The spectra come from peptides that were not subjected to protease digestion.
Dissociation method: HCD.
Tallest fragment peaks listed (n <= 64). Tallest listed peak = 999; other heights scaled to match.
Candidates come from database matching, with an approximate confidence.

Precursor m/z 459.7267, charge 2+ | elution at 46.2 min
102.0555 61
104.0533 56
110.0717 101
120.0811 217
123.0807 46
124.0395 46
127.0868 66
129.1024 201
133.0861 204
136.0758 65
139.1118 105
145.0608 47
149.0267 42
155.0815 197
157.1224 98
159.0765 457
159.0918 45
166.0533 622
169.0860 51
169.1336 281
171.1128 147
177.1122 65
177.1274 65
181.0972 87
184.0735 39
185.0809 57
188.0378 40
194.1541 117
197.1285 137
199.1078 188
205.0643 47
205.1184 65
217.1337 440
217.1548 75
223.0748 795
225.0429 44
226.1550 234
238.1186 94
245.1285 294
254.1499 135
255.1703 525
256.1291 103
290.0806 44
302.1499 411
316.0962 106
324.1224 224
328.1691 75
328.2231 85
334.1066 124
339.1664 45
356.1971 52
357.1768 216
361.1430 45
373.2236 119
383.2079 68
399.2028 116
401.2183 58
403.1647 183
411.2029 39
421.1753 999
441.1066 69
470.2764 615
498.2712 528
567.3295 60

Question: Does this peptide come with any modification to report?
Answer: Yes, it is modified: oxidation on M9.

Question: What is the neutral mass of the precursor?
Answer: M = (m/z − 1.00728) × 2 = 917.439 Da.

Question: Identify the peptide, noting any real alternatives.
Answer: PFGPVPTGM[Oxidation]
Estimated confidence: 0.99
Other possibilities: nothing close

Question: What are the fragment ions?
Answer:
* 102.0555 = y_1-64
* 104.0533 = imm M
* 120.0811 = imm F
* 127.0868 = internal GP-28
* 155.0815 = internal GP
* 159.0765 = y_2-64
* 166.0533 = y_1
* 169.1336 = internal PV-28
* 171.1128 = internal PT-28
* 181.0972 = internal PT-18
* 197.1285 = internal PV
* 199.1078 = internal PT
* 205.0643 = y_2-18
* 217.1337 = a_2
* 223.0748 = y_2
* 238.1186 = internal PTG-18
* 245.1285 = b_2
* 254.1499 = internal GPV
* 256.1291 = internal PTG
* 302.1499 = b_3
* 324.1224 = y_3
* 357.1768 = y_4-64
* 399.2028 = b_4
* 401.2183 = internal FGPV
* 403.1647 = y_4-18
* 421.1753 = y_4
* 470.2764 = a_5
* 498.2712 = b_5